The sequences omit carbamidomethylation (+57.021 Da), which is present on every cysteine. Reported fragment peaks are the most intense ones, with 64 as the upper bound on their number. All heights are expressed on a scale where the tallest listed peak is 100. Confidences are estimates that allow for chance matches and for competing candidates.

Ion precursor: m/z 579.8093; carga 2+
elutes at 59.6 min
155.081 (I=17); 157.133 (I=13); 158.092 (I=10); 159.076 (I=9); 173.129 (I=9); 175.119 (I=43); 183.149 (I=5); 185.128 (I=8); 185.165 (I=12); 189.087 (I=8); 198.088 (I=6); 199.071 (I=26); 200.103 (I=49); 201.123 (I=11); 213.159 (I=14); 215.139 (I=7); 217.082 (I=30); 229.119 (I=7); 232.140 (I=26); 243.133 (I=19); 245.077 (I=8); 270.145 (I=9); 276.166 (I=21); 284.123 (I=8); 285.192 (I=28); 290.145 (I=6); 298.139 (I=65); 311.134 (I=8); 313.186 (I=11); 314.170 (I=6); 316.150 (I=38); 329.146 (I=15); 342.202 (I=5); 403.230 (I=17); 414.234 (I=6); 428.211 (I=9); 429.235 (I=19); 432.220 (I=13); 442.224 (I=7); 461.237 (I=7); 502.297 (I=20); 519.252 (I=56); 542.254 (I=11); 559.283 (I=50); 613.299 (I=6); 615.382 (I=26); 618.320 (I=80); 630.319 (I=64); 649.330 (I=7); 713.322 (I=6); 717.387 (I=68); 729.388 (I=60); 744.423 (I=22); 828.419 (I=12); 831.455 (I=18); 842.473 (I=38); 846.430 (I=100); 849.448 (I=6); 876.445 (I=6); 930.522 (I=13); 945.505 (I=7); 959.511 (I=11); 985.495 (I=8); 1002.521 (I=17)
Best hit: AGAIEVVSAEGR (confident, 99%)
Modifications: none
Calculated monoisotopic mass: 1157.6041 Da
Precursor error: -0.0 ppm
Bond coverage: 8 of 11
From protein: Mercuric reductase, putative (SPO0540, Q5LW03)
Stretches of unproven order: A1-A3, A9-E10
Identified fragments: 846.430 -> y8 | 618.320 -> y6 | 717.387 -> y7 | 519.252 -> y5 | 200.103 -> b3 | 175.119 -> y1 | 285.192 -> a4 | 232.140 -> y2 | 432.220 -> y4 | 828.419 -> y8-H2O | 959.511 -> y9 | 313.186 -> b4 | 158.092 -> y1-NH3 | 442.224 -> b5 | 314.170 -> internal AIE | 414.234 -> a5 | 342.202 -> internal IEV

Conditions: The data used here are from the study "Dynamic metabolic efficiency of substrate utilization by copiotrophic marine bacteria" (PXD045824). Organisms in this study: Alteromonas macleodii and Ruegeria pomeroyi DSS-3. Conditions of this sample: strain: DSS-3; material: cells; medium: acetate. Proteolysis: trypsin. The instrument in this experiment was Orbitrap Fusion.